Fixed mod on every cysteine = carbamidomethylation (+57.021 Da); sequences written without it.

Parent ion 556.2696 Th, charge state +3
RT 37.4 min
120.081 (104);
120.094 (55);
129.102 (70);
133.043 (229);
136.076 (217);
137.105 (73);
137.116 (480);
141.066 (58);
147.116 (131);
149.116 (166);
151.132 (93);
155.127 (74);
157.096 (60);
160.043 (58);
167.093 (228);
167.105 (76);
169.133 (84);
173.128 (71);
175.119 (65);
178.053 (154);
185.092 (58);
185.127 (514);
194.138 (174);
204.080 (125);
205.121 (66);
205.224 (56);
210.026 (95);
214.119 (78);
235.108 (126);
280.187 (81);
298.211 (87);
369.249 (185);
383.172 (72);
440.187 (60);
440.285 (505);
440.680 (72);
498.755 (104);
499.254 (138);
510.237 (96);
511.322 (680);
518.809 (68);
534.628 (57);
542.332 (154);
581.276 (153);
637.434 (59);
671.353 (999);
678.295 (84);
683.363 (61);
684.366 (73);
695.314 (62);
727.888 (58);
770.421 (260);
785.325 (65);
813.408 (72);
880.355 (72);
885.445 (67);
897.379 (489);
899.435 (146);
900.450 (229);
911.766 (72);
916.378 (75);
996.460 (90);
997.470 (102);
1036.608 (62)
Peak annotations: 185.127 = y1, 298.211 = y2, 369.249 = y3, 440.285 = y4, 511.322 = y5, 671.353 = y6, 770.421 = y7, 885.445 = y8, 194.138 = b2, 510.237 = b5, 581.276 = b6, 695.314 = b7, 897.379 = b9, 678.295 = b7-NH3, 880.355 = b9-NH3, 440.187 = b9-H2O++, 440.680 = b9-NH3++, 214.119 = int. AAA, 133.043 = Imm-C(cam)
First choice: K(+8.01)GDSNANSDVCAAALR(+10.01), 0.99
Theoretical neutral mass: 1665.7859 Da; Precursor error: +0.6 ppm; Share of listed intensity explained: 51%; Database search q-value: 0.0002; Protein match: Proline-, glutamic acid- and leucine-rich protein 1 (PELP1, Q8IZL8); Location: 512-527; Taxon: Homo sapiens

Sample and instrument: Biological source: Homo sapiens. Cleavage enzyme: trypsin. Spectra from Q Exactive.